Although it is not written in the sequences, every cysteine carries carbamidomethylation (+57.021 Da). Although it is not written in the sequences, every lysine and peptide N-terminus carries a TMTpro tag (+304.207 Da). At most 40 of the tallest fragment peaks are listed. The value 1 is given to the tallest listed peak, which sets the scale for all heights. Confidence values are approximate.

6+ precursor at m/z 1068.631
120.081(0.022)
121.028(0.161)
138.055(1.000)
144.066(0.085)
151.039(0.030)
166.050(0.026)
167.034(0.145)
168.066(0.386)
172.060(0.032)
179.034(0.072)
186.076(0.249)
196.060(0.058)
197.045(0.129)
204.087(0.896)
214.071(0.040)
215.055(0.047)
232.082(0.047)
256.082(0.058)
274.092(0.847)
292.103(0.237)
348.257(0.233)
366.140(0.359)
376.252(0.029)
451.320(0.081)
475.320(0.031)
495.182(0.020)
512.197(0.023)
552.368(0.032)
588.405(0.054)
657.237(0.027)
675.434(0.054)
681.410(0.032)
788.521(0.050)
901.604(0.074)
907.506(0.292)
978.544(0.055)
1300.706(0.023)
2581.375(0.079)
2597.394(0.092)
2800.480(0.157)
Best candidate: AVISLLNETMNEAPEETK plus an N-glycan near 3809 Da; its composition is open
Estimated probability: 90%
Observed mass: 6405.742 Da
Fragment annotation: {"451.320": "y1+", "552.368": "y2+", "681.410": "y3+", "907.506": "y5+", "978.544": "y6+", "376.252": "b1+", "475.320": "b2+", "588.405": "b3+", "675.434": "b4+", "788.521": "b5+", "901.604": "b6+", "348.257": "a1+", "138.055": "oxonium HexNAc fragment", "144.066": "oxonium HexNAc fragment", "168.066": "oxonium HexNAc-2H2O", "186.076": "oxonium HexNAc-H2O", "204.087": "oxonium HexNAc", "274.092": "oxonium NeuAc-H2O", "292.103": "oxonium NeuAc", "366.140": "oxonium HexHexNAc", "512.197": "oxonium HexHexNAcFuc", "657.237": "oxonium HexHexNAcNeuAc", "2597.394": "Y0+", "2800.480": "Y1+"}

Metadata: The sample originates from Rattus norvegicus. The sample: material: hippocampus; time: young adult (8 weeks old at start); tmt mix: ethanol gavage and water gavage rats; fraction: 16. Enzyme used for proteolysis: trypsin. The mass spectrometer was Q Exactive HF.